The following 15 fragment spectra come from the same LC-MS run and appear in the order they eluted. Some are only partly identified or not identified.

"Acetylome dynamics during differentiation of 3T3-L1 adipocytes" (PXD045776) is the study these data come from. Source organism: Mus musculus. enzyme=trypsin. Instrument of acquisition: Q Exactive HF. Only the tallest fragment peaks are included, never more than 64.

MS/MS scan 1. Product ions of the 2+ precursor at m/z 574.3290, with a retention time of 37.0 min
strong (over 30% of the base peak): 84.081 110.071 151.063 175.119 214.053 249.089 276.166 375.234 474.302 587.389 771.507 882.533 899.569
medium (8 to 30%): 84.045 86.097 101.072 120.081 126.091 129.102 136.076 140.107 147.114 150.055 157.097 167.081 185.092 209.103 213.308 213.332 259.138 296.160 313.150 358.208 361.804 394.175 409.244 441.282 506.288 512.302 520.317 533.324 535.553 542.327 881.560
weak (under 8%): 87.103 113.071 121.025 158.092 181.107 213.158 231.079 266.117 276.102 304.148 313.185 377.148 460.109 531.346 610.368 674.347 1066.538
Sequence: TM[+15.9949]QK[+56.0262]LVVTR
Probability correct: 90%
Could also be: none
Precursor error: +0.3 ppm
Intensity explained: 59%
Source protein: Prostaglandin reductase-3 (Ptgr3, Q8BGC4)
Peak annotations:
m/z 899.569: y7+
m/z 587.389: y5+
m/z 474.302: y4+
m/z 375.234: y3+
m/z 771.507: y6+
m/z 175.119: y1+
m/z 276.166: y2+
m/z 249.089: b2+
m/z 882.533: y7-NH3+
m/z 86.097: imm L/I
m/z 441.282: y7-H2O++
m/z 185.092: b2-CH4SO+
m/z 542.327: p-CH4SO++
m/z 101.072: imm Q
m/z 358.208: y3-NH3+
m/z 84.045: imm Q-NH3
m/z 881.560: y7-H2O+
m/z 259.138: y2-NH3+
m/z 313.150: b3-CH4SO+
m/z 158.092: y1-NH3+
m/z 313.185: QK[+56.0262] internal
m/z 377.148: b3+
m/z 276.102: M[+15.9949]Q internal
m/z 674.347: b5+
m/z 213.158: LV internal
m/z 231.079: b2-H2O+

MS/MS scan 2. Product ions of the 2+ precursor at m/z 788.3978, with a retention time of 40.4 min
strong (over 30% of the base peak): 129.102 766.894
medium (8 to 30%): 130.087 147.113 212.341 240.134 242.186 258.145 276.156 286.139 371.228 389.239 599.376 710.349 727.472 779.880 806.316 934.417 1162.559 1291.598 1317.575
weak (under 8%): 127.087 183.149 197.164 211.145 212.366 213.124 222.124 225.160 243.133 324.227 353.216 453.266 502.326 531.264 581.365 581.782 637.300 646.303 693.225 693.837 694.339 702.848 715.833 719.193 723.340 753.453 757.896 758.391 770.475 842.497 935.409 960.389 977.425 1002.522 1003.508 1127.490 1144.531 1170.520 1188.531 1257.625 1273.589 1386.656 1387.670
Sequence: none found

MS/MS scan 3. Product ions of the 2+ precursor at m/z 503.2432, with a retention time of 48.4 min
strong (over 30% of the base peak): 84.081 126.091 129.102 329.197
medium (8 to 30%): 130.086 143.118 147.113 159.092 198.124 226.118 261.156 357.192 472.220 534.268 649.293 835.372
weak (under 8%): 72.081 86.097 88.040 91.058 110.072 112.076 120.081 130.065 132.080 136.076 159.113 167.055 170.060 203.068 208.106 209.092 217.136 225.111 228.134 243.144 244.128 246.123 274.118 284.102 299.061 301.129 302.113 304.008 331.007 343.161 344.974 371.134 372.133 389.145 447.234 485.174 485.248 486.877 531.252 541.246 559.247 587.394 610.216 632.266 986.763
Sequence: K[+42.0106]WDSWNK
Probability correct: 99%
Could also be: none
Precursor error: +0.3 ppm
Intensity explained: 77%
Source protein: Acyl-CoA-binding protein (Dbi, P31786)
Cleavage: one end was not made by the enzyme
Peak annotations:
m/z 126.091: imm K(ac)-NH3
m/z 84.081: imm K-NH3
m/z 329.197: a2+
m/z 129.102: y1-H2O+
m/z 261.156: y2+
m/z 649.293: y5+
m/z 159.092: imm W
m/z 534.268: y4+
m/z 357.192: b2+
m/z 835.372: y6+
m/z 147.113: y1+
m/z 130.086: y1-NH3+
m/z 143.118: a1+
m/z 472.220: b3+
m/z 389.145: WDS internal
m/z 371.134: WDS-H2O internal
m/z 447.234: y3+
m/z 244.128: y2-NH3+
m/z 559.247: b4+
m/z 632.266: y5-NH3+
m/z 243.144: y2-H2O+
m/z 541.246: b4-H2O+
m/z 531.252: a4+
m/z 88.040: imm D

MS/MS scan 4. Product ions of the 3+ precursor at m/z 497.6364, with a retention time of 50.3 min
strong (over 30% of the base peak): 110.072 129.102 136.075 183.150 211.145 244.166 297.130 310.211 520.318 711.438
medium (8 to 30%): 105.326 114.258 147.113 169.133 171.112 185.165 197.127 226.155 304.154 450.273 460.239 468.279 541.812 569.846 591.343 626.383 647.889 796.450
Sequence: VPLVAEK[+43.0058]PLKEPK
Probability correct: 75%
Could also be: none
Peak annotations:
m/z 244.166: y2+
m/z 711.438: y6+
m/z 129.102: y1-H2O+
m/z 310.211: b3+
m/z 169.133: a2+
m/z 147.113: y1+
m/z 468.279: PLKE internal
m/z 647.889: y11++
m/z 541.812: y9++
m/z 197.127: b2+
m/z 591.343: y10++
m/z 226.155: y2-H2O+

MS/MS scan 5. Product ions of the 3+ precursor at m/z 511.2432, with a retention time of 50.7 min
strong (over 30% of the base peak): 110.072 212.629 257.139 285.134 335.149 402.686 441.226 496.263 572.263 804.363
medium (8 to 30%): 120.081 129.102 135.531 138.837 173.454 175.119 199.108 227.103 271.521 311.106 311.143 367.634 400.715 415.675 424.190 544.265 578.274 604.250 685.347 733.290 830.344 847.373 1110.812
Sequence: HFVGMLPEK[+42.0106]DC[+57.0215]R isolated at M+1
Probability correct: 90%
Could also be: none
Intensity explained: 52%
Source protein: Destrin (Dstn, Q9R0P5)
Peak annotations:
m/z 335.149: y2+
m/z 572.263: b5+
m/z 441.226: b4+
m/z 110.072: imm H
m/z 285.134: b2+
m/z 257.139: a2+
m/z 199.108: PE-CO internal
m/z 685.347: b6+
m/z 544.265: a5+
m/z 227.103: PE internal
m/z 120.081: imm F
m/z 175.119: y1+

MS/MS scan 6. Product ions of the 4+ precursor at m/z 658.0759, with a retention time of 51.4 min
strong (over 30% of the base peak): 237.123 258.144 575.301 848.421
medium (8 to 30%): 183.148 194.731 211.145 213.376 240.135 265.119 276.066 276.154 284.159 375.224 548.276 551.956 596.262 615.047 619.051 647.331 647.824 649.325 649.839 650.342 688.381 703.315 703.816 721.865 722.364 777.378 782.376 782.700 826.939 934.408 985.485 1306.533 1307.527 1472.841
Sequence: LK[+42.0106]EC[+57.0215]C[+57.0215]DKPLLEKSHC[+57.0215]IAEVEK isolated at M+1
Probability correct: 45%
Could also be: LKEC[+57.0215]C[+57.0215]DK[+42.0106]PLLEKSHC[+57.0215]IAEVEK isolated at M+1, 40%
Source protein: Albumin (ALB, P02769)
Peak annotations for the first candidate:
m/z 848.421: y7+
m/z 258.144: y2-H2O+
m/z 575.301: y5+
m/z 826.939: y14++
m/z 688.381: y6+
m/z 375.224: y3+
m/z 276.154: y2+
m/z 722.364: y12++ iso1
m/z 721.865: y12++
m/z 985.485: y8+
m/z 782.376: y19+++

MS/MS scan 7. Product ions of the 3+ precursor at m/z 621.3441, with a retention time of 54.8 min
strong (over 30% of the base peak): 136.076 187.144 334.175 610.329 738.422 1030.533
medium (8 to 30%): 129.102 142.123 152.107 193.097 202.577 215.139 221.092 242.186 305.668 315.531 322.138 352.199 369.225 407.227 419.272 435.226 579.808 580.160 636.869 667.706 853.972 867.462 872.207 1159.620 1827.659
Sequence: ITGYIIK[+42.0106]YEKPGSPPR isolated at M+1
Probability correct: 90%
Could also be: none
Intensity explained: 70%
Source protein: Fibronectin (Fn1, P11276)
Peak annotations:
m/z 610.329: y6+
m/z 136.076: imm Y
m/z 187.144: a2+
m/z 1030.533: y9+
m/z 334.175: K[+42.0106]Y internal
m/z 738.422: y7+
m/z 867.462: y8+
m/z 322.138: TGY internal
m/z 369.225: y3+
m/z 215.139: b2+
m/z 407.227: a4+
m/z 352.199: y3-NH3+
m/z 305.668: y6++
m/z 221.092: GY internal
m/z 193.097: GY-CO internal
m/z 435.226: b4+

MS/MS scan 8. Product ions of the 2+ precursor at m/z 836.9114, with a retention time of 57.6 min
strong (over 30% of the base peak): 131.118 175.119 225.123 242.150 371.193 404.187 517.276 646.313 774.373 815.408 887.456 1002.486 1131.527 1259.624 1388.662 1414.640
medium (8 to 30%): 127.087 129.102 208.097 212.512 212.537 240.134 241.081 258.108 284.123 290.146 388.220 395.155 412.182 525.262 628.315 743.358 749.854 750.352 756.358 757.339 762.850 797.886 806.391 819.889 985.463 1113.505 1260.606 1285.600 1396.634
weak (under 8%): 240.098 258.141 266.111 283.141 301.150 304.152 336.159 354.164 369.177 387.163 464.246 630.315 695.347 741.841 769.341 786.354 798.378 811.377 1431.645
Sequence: LQEK[+43.0058]EDLQELNDR
Probability correct: 90%
Could also be: none
Precursor error: +1.1 ppm
Intensity explained: 66%
Source protein: Prelamin-A/C (Lmna, P48678)
Peak annotations:
m/z 242.150: b2+
m/z 1131.527: y9+
m/z 1002.486: y8+
m/z 887.456: y7+
m/z 774.373: y6+
m/z 175.119: y1+
m/z 646.313: y5+
m/z 517.276: y4+
m/z 404.187: y3+
m/z 225.123: b2-NH3+
m/z 371.193: b3+
m/z 1414.640: y11-NH3+
m/z 1285.600: y10-NH3+
m/z 258.108: QE internal
m/z 750.352: b12++ iso1
m/z 749.854: b12++
m/z 1113.505: y9-H2O+
m/z 290.146: y2+
m/z 757.339: y6-NH3+
m/z 525.262: b4-NH3+
m/z 756.358: y6-H2O+
m/z 985.463: y8-NH3+
m/z 240.098: QE-H2O internal
m/z 283.141: EK[+43.0058]-H2O internal
m/z 354.164: b3-NH3+
m/z 769.341: b6-NH3+
m/z 301.150: EK[+43.0058] internal
m/z 387.163: y3-NH3+
m/z 786.354: b6+

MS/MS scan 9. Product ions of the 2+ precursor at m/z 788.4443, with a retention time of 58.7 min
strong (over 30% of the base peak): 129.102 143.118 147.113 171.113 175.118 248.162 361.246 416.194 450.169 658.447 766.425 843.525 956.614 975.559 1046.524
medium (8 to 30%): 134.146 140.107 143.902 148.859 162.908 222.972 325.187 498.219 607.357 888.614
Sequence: AVSSQM[+15.9949]IGQK[+56.0262]LITK
Probability correct: 85%
Could also be: none
Precursor error: +2.5 ppm
Intensity explained: 56%
Source protein: Succinate--CoA ligase [ADP-forming] subunit beta, mitochondrial (Sucla2, Q9Z2I9)
Peak annotations:
m/z 843.525: y7+
m/z 248.162: y2+
m/z 143.118: a2+
m/z 147.113: y1+
m/z 956.614: y8+
m/z 658.447: y5+
m/z 129.102: y1-H2O+
m/z 361.246: y3+
m/z 450.169: SSQM[+15.9949] internal
m/z 171.113: b2+
m/z 607.357: y10-H2O++

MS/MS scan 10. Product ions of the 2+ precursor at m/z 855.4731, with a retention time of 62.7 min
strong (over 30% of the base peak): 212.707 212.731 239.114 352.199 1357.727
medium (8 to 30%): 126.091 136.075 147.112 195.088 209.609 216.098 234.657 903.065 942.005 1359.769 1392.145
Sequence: THLPGFVEQAGALK[+42.0106]AK isolated at M+1
Probability correct: 55%
Could also be: none
Peak annotations:
m/z 239.114: b2+
m/z 352.199: b3+
m/z 1357.727: y13+
m/z 126.091: imm K(ac)-NH3
m/z 147.112: y1+

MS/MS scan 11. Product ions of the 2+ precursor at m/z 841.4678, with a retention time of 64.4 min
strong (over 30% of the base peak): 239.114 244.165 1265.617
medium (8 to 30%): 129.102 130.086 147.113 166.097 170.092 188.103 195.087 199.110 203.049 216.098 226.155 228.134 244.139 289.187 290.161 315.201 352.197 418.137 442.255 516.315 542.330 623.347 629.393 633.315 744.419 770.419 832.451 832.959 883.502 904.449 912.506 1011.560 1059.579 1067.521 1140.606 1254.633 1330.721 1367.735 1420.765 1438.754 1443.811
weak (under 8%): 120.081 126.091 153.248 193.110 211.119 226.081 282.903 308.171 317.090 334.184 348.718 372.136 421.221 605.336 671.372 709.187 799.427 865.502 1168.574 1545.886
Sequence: HTISK[+56.0262]FLQENLAPK
Probability correct: 90%
Could also be: none
Precursor error: +0.7 ppm
Intensity explained: 62%
Source protein: Isovaleryl-CoA dehydrogenase, mitochondrial (Ivd, Q9JHI5)
Peak annotations:
m/z 244.165: y2+
m/z 239.114: b2+
m/z 147.113: y1+
m/z 129.102: y1-H2O+
m/z 226.155: y2-H2O+
m/z 770.419: b6+
m/z 832.959: p-NH3++
m/z 883.502: b7+
m/z 315.201: y3+
m/z 1438.754: b12+
m/z 623.347: b5+
m/z 832.451: p-H2O++
m/z 228.134: NL internal
m/z 352.197: b3+
m/z 1367.735: b11+
m/z 1254.633: b10+
m/z 130.086: y1-NH3+
m/z 1011.560: b8+
m/z 1330.721: y11+
m/z 542.330: y5+
m/z 1443.811: y12+
m/z 912.506: y8+
m/z 1420.765: b12-H2O+
m/z 1140.606: b9+
m/z 1059.579: y9+
m/z 442.255: b7++
m/z 799.427: y7+
m/z 211.119: a2+
m/z 120.081: imm F
m/z 334.184: b3-H2O+
m/z 421.221: b4-H2O+
m/z 865.502: b7-H2O+
m/z 605.336: b5-H2O+
m/z 671.372: y6+

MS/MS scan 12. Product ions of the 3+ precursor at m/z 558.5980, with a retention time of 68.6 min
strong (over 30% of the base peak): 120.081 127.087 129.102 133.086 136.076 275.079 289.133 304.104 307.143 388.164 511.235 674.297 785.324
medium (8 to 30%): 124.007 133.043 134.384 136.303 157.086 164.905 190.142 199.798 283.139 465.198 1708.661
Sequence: C[+57.0215]NLLAEK[+42.0106]QYGFC[+57.0215]K isolated at M+1
Probability correct: 85%
Could also be: none
Intensity explained: 63%
Source protein: Alpha-2-HS-glycoprotein (AHSG, P12763)
Peak annotations:
m/z 388.164: b3+
m/z 511.235: y4+
m/z 120.081: imm F
m/z 307.143: y2+
m/z 275.079: b2+
m/z 674.297: y5+
m/z 136.076: imm Y
m/z 785.324: y6-NH3+
m/z 129.102: y1-H2O+
m/z 289.133: y2-H2O+
m/z 133.043: a1+

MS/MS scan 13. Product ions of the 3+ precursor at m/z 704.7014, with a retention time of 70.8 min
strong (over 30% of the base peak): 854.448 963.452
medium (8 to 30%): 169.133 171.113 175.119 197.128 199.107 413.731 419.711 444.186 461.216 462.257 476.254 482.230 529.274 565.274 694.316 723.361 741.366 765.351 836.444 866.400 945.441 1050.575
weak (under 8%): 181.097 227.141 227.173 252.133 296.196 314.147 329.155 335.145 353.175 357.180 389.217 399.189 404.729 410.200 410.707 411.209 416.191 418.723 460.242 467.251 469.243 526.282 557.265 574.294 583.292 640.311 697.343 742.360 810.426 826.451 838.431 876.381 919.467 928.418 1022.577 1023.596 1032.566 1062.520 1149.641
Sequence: FGK[+56.0262]HGGTIPVVPTAEFQDR
Probability correct: 90%
Could also be: none
Precursor error: +1.1 ppm
Intensity explained: 74%
Source protein: Glutamate dehydrogenase 1, mitochondrial (Glud1, P26443)
Peak annotations:
m/z 963.452: y8+
m/z 854.448: b8+
m/z 765.351: y6+
m/z 866.400: y7+
m/z 482.230: y8++
m/z 197.128: PV internal
m/z 169.133: PV-CO internal
m/z 565.274: y4+
m/z 175.119: y1+
m/z 836.444: b8-H2O+
m/z 723.361: b7-H2O+
m/z 1050.575: b10+
m/z 171.113: PT-CO internal
m/z 476.254: b9++
m/z 694.316: y5+
m/z 741.366: b7+
m/z 199.107: PT internal
m/z 945.441: y8-H2O+
m/z 826.451: a8+
m/z 296.196: PVV internal
m/z 1149.641: b11+
m/z 526.282: b4+
m/z 467.251: b9-H2O++
m/z 1062.520: y9+
m/z 389.217: b3+
m/z 399.189: PTAE internal
m/z 640.311: b6+
m/z 1022.577: a10+
m/z 1032.566: b10-H2O+
m/z 181.097: PT-H2O internal
m/z 583.292: b5+
m/z 418.723: b8-H2O++

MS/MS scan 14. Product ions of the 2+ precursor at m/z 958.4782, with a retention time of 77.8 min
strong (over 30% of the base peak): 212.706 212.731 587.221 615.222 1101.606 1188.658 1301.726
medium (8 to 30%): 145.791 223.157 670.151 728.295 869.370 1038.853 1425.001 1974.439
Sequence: C[+57.0215]TTDHISAAGPWLK[+56.0262]FR
Probability correct: 35%
Could also be: none
Peak annotations:
m/z 1188.658: y10+
m/z 615.222: b5+
m/z 587.221: a5+
m/z 1301.726: y11+
m/z 1101.606: y9+
m/z 728.295: b6+

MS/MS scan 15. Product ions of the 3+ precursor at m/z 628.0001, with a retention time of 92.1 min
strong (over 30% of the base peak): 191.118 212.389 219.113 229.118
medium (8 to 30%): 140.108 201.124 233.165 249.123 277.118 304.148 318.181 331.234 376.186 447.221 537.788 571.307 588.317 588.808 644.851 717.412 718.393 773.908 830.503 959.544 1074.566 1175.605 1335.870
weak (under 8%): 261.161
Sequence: AFVEFLTDEIKEEK[+56.0262]K
Probability correct: 90%
Could also be: none
Precursor error: +0.7 ppm
Intensity explained: 81%
Source protein: Complement component 1 Q subcomponent-binding protein, mitochondrial (C1qbp, O35658)
Peak annotations:
m/z 191.118: a2+
m/z 229.118: VE internal
m/z 219.113: b2+
m/z 718.393: y11++
m/z 1175.605: y9+
m/z 249.123: EF-CO internal
m/z 331.234: y2+
m/z 201.124: VE-CO internal
m/z 717.412: y5+
m/z 830.503: y6+
m/z 376.186: FVE internal
m/z 644.851: y10++
m/z 233.165: FL-CO internal
m/z 571.307: y4-H2O+
m/z 1074.566: y8+
m/z 959.544: y7+
m/z 277.118: EF internal
m/z 588.317: y9++
m/z 318.181: b3+
m/z 447.221: b4+
m/z 773.908: y12-H2O++
m/z 537.788: y8++
m/z 261.161: FL internal